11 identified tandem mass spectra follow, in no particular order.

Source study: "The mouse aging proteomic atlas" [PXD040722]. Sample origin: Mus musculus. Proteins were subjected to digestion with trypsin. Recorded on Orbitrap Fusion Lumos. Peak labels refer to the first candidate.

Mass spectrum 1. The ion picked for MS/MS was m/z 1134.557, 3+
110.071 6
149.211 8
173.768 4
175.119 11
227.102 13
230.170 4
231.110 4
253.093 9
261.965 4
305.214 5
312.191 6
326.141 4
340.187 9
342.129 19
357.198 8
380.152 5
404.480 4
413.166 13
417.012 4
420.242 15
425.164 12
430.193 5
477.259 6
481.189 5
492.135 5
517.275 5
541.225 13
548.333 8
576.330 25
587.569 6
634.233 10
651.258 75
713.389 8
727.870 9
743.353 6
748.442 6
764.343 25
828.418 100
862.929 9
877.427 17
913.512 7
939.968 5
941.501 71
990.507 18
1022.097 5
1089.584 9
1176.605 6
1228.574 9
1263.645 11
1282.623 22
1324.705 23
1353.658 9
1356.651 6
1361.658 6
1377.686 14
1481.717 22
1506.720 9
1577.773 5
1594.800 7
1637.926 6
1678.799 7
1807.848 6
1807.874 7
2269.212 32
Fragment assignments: 110.071 is H immonium, 175.119 is y1, 227.102 is int PE, 253.093 is int HD, 305.214 is whole tag, 340.187 is int IPE, 342.129 is int PED, 357.198 is b4^2, 413.166 is int PEDA, 420.242 is b1, 425.164 is y3, 477.259 is b2, 541.225 is int PEDAQ, 548.333 is a3, 576.330 is b3, 634.233 is y5-NH3, 651.258 is y5, 713.389 is b4, 764.343 is y6, 828.418 is b5, 877.427 is y7, 913.512 is a6, 941.501 is b6, 990.507 is y8, 1089.584 is y9, 1176.605 is y10, 1263.645 is y11, 1282.623 is b9, 1353.658 is b10, 1377.686 is y12, 1481.717 is b11, 1506.720 is y13, 1577.773 is y14, 1594.800 is b12, 1678.799 is y15, 1807.848 is y16, 1807.874 is b14-NH3
Candidate sequences:
  [+304.2071]-DGVHDIPEDAQLETAENSSVIIIPEC[+45.9877]TR (90%)

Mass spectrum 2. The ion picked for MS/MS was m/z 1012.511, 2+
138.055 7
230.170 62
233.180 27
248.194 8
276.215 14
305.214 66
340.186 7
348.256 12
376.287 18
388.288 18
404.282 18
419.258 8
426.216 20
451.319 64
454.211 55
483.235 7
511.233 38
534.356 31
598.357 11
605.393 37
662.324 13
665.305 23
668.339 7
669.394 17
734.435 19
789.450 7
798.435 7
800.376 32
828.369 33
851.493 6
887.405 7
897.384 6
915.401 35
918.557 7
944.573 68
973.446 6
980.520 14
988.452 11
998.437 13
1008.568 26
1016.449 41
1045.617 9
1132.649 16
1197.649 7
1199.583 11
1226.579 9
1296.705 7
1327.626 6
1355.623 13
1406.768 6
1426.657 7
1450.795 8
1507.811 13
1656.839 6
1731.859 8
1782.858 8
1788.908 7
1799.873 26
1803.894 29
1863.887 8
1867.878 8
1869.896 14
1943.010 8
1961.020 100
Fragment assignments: 305.214 is whole tag, 340.186 is int PLE, 426.216 is a1, 451.319 is y1, 454.211 is b1, 483.235 is a2, 511.233 is b2, 534.356 is y2-CH4SO, 598.357 is y2, 605.393 is y3-CH4SO, 665.305 is b4, 669.394 is y3, 734.435 is y4-CH4SO, 798.435 is y4, 800.376 is a5, 828.369 is b5, 887.405 is a6, 897.384 is b6-H2O, 915.401 is b6, 944.573 is y6-CH4SO, 988.452 is a7, 998.437 is b7-H2O, 1008.568 is y6, 1016.449 is b7, 1045.617 is y7-CH4SO, 1132.649 is y8-CH4SO, 1226.579 is b9, 1327.626 is a10, 1355.623 is b10, 1426.657 is b11
Candidate sequences:
  [+304.2071]-C[+45.9877]GPGYSTPLEAM[+15.9949]K[+304.2071] (90%)

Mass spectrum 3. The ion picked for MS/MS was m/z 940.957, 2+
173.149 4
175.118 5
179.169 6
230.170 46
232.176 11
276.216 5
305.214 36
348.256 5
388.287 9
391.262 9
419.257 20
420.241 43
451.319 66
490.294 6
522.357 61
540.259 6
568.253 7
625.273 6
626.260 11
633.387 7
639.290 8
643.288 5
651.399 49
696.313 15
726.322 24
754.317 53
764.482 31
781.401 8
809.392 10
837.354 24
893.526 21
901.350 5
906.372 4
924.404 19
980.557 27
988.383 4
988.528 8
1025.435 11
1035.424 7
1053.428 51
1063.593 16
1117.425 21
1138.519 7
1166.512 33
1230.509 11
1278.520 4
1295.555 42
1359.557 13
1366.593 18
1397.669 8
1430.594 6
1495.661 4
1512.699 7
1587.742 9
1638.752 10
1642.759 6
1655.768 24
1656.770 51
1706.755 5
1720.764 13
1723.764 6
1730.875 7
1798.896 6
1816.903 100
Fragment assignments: 305.214 is whole tag, 391.262 is a1, 419.257 is b1, 451.319 is y1, 522.357 is y2, 540.259 is a2, 568.253 is b2, 625.273 is b3, 633.387 is y3-H2O, 651.399 is y3, 726.322 is a4, 754.317 is b4, 764.482 is y4, 837.354 is b5-CH4SO, 893.526 is y5, 901.350 is b5, 980.557 is y6, 988.383 is b6, 1053.428 is b7-CH4SO, 1063.593 is y7-CH4SO, 1117.425 is b7, 1166.512 is b8-CH4SO, 1230.509 is b8, 1295.555 is b9-CH4SO, 1359.557 is b9, 1366.593 is b10-CH4SO, 1430.594 is b10
Candidate sequences:
  [+304.2071]-NC[+45.9877]GEM[+15.9949]SEIEAK[+304.2071] (90%)

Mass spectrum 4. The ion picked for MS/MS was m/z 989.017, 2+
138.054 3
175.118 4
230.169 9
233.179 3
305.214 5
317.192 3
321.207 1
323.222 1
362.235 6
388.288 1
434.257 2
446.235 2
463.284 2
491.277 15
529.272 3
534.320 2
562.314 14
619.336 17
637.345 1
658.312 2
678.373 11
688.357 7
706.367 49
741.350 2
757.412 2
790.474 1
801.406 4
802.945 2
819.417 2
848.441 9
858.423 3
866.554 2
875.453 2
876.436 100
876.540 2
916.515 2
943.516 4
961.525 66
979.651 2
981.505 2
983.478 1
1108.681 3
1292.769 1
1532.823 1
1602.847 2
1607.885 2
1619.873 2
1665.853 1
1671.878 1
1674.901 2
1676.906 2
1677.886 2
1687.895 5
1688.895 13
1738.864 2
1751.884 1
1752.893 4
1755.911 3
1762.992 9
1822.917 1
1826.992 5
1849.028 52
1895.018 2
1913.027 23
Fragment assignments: 175.118 is y1, 305.214 is whole tag, 317.192 is y3, 434.257 is b1, 446.235 is y4, 529.272 is y5-CH4SO, 658.312 is y6-CH4SO, 866.554 is b2, 979.651 is b3, 1108.681 is b4
Candidate sequences:
  [TMTpro]-EK[TMTpro]LEM[Oxidation]EM[Oxidation]EAAR (90%)
Chemical formula: C70[13C]14H143N17[15N]4O28S2

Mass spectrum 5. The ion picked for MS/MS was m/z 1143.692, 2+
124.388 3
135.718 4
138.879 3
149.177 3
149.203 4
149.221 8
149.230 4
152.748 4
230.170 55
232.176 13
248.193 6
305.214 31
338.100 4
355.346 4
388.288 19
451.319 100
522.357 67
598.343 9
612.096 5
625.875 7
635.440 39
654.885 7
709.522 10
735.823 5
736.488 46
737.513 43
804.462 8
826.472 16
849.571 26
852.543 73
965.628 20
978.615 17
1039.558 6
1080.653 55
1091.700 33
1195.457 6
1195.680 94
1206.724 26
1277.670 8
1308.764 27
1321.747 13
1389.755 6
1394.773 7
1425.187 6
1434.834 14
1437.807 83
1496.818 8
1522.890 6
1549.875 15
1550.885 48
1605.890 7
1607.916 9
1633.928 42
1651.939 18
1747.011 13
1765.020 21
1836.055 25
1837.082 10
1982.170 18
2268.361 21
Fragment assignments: 305.214 is whole tag, 451.319 is y1, 522.357 is y2, 635.440 is y3, 654.885 is b6^2, 709.522 is a1, 736.488 is y4, 737.513 is b1, 826.472 is b9^2, 849.571 is y5, 852.543 is b2, 965.628 is b3, 978.615 is y6, 1080.653 is b4, 1091.700 is y7, 1195.680 is b5, 1206.724 is y8, 1308.764 is b6, 1321.747 is y9, 1434.834 is y10, 1437.807 is b7, 1522.890 is a8, 1549.875 is y11, 1550.885 is b8, 1633.928 is b9-H2O, 1651.939 is b9, 1747.011 is b10-H2O, 1765.020 is b10, 1836.055 is b11
Candidate sequences:
  [TMTpro]-K[TMTpro]DIDDLELTLAK[TMTpro] (99%)
Chemical formula: C84[13C]21H179N17[15N]6O31

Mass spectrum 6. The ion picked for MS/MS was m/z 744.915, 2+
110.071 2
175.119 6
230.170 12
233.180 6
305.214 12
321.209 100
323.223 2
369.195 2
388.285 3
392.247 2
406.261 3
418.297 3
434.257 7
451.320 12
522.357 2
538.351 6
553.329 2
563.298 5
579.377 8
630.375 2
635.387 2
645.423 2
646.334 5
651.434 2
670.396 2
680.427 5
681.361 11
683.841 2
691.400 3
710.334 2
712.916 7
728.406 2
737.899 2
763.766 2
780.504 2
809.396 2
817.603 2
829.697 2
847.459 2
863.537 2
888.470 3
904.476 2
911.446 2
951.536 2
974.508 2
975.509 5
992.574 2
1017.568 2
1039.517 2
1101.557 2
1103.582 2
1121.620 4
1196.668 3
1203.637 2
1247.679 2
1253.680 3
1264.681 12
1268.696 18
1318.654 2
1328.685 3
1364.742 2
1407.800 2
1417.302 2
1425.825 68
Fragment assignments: 305.214 is whole tag, 406.261 is a1, 434.257 is b1, 451.320 is y1, 522.357 is y2, 563.298 is b2, 579.377 is y3, 646.334 is b3-CH4SO, 680.427 is y4, 710.334 is b3, 712.916 is precursor-CH4SO^2, 809.396 is b4, 974.508 is b7-CH4SO
Candidate sequences:
  [TMTpro]-EEM[Oxidation]VTGAK[TMTpro] (90%)
Chemical formula: C51[13C]14H111N11[15N]4O21S

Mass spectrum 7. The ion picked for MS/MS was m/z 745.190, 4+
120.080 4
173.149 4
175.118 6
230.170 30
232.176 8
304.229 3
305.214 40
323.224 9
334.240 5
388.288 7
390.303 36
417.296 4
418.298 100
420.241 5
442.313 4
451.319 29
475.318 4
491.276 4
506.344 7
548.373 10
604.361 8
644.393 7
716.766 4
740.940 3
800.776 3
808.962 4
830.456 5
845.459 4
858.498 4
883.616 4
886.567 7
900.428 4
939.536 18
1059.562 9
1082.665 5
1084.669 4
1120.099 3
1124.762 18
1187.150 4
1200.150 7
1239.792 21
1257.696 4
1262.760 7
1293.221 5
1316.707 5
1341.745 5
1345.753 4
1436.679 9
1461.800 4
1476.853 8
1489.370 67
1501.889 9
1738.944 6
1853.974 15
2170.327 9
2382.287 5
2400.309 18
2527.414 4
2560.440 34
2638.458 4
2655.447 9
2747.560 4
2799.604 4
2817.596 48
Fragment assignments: 120.080 is F immonium, 305.214 is whole tag, 390.303 is a1, 418.298 is b1, 442.313 is y2^2, 451.319 is y1, 506.344 is y3^2, 644.393 is b3, 716.766 is y10^3, 808.962 is y8^2, 830.456 is b5, 858.498 is y9^2, 883.616 is y2, 1124.762 is y4, 1239.792 is y5, 1262.760 is b6, 1476.853 is b8, 1489.370 is precursor^2, 1501.889 is y7, 1738.944 is b10, 1853.974 is b11, 2527.414 is b14, 2560.440 is y14
Candidate sequences:
  [TMTpro]-IPEGEK[TMTpro]VDFDDIQK[TMTpro]K[TMTpro] (99%)
Chemical formula: C110[13C]28H225N23[15N]8O39

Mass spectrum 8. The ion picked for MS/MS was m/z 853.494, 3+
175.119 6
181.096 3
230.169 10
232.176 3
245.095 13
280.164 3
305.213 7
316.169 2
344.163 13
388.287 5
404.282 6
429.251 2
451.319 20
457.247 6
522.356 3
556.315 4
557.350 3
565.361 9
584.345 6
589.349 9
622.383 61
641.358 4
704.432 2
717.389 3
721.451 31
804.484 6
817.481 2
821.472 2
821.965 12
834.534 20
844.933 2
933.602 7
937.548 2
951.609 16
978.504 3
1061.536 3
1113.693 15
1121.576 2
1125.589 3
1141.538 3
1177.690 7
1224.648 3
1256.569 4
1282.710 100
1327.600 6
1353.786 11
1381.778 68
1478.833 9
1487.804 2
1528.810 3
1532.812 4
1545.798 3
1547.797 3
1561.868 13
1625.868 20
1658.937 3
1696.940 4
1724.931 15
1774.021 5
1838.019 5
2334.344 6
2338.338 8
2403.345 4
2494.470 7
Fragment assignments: 245.095 is int PM[Oxidation], 305.213 is whole tag, 344.163 is int VPM[Oxidation], 404.282 is b1, 451.319 is y1, 457.247 is int PM[Oxidation]VL, 556.315 is int PM[Oxidation]VLV, 557.350 is y8-CH4SO^2, 565.361 is y2, 584.345 is b5^2, 589.349 is y8^2, 622.383 is y3, 721.451 is y4, 834.534 is y5, 933.602 is y6, 951.609 is b3, 1113.693 is y8-CH4SO, 1177.690 is y8, 1282.710 is b6, 1353.786 is a7, 1381.778 is b7, 1478.833 is b8, 1561.868 is b9-CH4SO, 1625.868 is b9, 1696.940 is a10, 1724.931 is b10, 1774.021 is b11-CH4SO, 1838.019 is b11
Candidate sequences:
  [TMTpro]-VK[TMTpro]DSEDVPM[Oxidation]VLVGNK[TMTpro] (99%)
Chemical formula: C94[13C]21H195N21[15N]6O34S

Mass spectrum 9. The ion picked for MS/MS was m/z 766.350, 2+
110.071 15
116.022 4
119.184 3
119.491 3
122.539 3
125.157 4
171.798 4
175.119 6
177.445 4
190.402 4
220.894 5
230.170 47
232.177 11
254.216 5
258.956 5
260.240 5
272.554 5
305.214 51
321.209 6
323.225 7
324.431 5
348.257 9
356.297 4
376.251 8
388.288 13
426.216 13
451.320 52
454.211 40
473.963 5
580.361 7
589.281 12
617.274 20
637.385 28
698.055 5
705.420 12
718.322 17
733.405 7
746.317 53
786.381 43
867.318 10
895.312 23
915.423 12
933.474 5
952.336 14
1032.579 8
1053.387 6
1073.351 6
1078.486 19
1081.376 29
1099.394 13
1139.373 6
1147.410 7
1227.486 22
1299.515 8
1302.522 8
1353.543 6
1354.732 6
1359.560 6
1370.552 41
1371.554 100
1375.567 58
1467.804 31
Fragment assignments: 305.214 is whole tag, 426.216 is a1, 451.320 is y1, 454.211 is b1, 580.361 is y2, 589.281 is a2, 617.274 is b2, 637.385 is y3, 718.322 is a3, 746.317 is b3, 786.381 is y4, 867.318 is a4, 895.312 is b4, 915.423 is y5, 952.336 is b5, 1053.387 is a6, 1078.486 is y6, 1081.376 is b6
Candidate sequences:
  [+304.2071]-C[+45.9877]YEC[+45.9877]GEK[+304.2071] (90%)

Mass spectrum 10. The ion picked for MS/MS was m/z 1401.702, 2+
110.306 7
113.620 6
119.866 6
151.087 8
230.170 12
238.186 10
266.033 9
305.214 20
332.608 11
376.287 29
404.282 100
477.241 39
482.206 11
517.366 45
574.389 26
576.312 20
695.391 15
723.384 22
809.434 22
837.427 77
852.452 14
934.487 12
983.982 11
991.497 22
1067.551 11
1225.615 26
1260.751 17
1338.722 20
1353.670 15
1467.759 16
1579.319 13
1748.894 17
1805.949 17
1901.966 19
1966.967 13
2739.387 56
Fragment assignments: 305.214 is whole tag, 376.287 is a1, 404.282 is b1, 477.241 is y5, 517.366 is b2, 574.389 is b3, 576.312 is y6, 695.391 is a4, 723.384 is b4, 809.434 is a5, 837.427 is b5, 852.452 is y8, 934.487 is b6, 991.497 is b7, 1067.551 is y10, 1225.615 is y12, 1353.670 is y13, 1901.966 is y19-CH4SO
Candidate sequences:
  [+304.2071]-VLGC[+45.9877]NPGPM[+15.9949]TLQGTNTYLVGTGSR (90%)

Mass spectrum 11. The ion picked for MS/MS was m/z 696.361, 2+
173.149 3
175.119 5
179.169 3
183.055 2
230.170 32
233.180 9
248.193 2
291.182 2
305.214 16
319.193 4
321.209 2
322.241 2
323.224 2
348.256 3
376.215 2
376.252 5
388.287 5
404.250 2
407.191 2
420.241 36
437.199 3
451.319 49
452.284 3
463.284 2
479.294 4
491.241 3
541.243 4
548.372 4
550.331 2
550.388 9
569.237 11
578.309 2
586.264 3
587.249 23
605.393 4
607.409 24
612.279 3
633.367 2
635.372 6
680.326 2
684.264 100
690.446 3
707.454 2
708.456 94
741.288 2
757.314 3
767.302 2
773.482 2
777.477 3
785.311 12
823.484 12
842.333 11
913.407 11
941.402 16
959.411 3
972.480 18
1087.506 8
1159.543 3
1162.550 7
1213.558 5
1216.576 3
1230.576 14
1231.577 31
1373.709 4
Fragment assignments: 305.214 is whole tag, 420.241 is b1, 451.319 is y1, 541.243 is a2, 550.388 is y2, 569.237 is b2, 607.409 is y3, 684.264 is b3, 690.446 is y4-H2O, 708.456 is y4, 757.314 is a4, 767.302 is b4-H2O, 785.311 is b4, 823.484 is y5, 842.333 is b5, 913.407 is a6, 941.402 is b6, 972.480 is y6
Candidate sequences:
  [+304.2071]-DC[+45.9877]DTGVK[+304.2071] (90%)